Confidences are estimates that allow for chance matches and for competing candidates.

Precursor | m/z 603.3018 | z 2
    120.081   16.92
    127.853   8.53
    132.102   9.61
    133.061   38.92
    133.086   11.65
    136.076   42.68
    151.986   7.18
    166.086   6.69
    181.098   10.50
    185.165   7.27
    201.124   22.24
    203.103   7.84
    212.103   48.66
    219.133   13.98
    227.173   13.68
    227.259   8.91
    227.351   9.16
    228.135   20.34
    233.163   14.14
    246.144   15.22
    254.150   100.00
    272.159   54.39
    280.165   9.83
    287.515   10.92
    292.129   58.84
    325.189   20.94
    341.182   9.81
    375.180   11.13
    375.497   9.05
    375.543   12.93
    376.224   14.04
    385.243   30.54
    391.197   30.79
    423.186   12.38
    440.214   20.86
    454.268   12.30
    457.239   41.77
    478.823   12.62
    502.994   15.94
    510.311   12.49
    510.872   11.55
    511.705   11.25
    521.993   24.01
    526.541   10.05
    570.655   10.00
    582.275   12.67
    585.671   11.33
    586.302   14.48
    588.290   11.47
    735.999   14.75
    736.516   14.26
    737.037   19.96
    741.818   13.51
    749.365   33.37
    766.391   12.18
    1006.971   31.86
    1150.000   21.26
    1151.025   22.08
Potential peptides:
1) YQVLNMPNLN: 99%
Modified residues: none
Theoretical neutral mass: 1204.5910 Da
Explained intensity: 29%
Backbone bonds with an ion: 5 of 9
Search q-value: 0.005
Organism: Staphylococcus aureus
Explained peaks:
  133.061 y(1)
  246.144 y(2)
  457.239 y(4)
  292.129 b(2)
  391.197 b(3)
  749.365 b(6)
  228.135 y(2)-H2O
  440.214 y(4)-NH3
  325.189 PNL internal
  136.076 imm(Y)

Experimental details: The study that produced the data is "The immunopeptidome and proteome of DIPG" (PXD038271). In terms of species, the sample is from Homo sapiens. Data were acquired on peptides that had not been treated with a protease.